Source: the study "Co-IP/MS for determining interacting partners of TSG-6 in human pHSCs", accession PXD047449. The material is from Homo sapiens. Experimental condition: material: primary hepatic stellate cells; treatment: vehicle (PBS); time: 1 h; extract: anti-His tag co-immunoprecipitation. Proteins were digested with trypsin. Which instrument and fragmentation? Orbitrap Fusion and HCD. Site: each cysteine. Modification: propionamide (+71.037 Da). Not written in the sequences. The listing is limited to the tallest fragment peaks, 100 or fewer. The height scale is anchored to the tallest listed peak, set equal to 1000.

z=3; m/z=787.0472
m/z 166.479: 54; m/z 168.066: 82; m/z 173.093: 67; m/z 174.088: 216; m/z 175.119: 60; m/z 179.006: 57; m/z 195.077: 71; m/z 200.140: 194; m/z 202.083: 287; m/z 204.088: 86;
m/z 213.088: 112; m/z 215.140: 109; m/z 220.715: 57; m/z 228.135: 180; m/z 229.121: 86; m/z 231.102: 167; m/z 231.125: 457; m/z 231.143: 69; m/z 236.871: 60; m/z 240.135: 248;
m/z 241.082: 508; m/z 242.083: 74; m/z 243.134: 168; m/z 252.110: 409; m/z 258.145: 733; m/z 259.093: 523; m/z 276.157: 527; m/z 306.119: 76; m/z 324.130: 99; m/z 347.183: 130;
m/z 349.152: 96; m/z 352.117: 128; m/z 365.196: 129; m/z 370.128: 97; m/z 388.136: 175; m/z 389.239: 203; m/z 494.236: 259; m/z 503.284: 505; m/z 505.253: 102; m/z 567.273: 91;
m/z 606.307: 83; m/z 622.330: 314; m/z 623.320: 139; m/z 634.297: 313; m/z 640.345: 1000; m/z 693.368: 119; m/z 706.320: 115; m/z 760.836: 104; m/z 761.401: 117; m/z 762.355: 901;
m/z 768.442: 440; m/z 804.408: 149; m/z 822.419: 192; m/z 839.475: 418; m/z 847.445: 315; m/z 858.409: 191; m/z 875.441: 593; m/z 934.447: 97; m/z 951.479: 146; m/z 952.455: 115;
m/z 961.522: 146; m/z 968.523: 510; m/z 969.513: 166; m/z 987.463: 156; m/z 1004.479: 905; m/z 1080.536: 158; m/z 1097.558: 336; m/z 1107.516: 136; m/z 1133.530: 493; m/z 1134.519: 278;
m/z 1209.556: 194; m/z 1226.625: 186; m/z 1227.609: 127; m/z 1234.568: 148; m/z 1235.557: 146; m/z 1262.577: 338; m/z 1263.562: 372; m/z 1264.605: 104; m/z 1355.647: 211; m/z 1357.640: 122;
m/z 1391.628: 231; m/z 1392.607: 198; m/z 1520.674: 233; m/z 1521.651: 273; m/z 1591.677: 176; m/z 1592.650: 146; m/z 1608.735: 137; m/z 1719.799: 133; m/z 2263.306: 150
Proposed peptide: NSFREQLEEEEEAKHNLEK [very strong, 99%]
Mods: none; Formula: C99H155N29O38; Mass error: +4.7 ppm; Explained intensity: 73%; Protein's organism: Homo sapiens
Peak labels: 276.157 (y2) | 389.239 (y3) | 503.284 (y4) | 640.345 (y5) | 768.442 (y6) | 839.475 (y7) | 968.523 (y8) | 1097.558 (y9) | 1226.625 (y10) | 1355.647 (y11) | 202.083 (b2) | 349.152 (b3) | 505.253 (b4) | 634.297 (b5) | 762.355 (b6) | 875.441 (b7) | 1004.479 (b8) | 1133.530 (b9) | 567.273 (b9²⁺) | 1262.577 (b10) | 1391.628 (b11) | 1520.674 (b12) | 760.836 (b12²⁺) | 1591.677 (b13) | 1719.799 (b14) | 258.145 (y2-H2O) | 622.330 (y5-H2O) | 623.320 (y5-NH3) | 951.479 (y8-NH3) | 1080.536 (y9-NH3) | 1209.556 (y10-NH3) | 858.409 (b7-NH3) | 987.463 (b8-NH3) | 494.236 (b8-NH3²⁺) | 174.088 (a2) | 606.307 (a5) | 847.445 (a7) | 1234.568 (a10) | 200.140 (int(AK)) | 215.140 (int(LE-CO)) | 228.135 (int(NL)) | 241.082 (int(EE-H2O)) | 243.134 (int(LE)) | 252.110 (int(HN)) | 259.093 (int(EE)) | 365.196 (int(HNL)) | 370.128 (int(EEE-H2O)) | 388.136 (int(EEE)) | 242.083 (int(EE-H2O) 13C)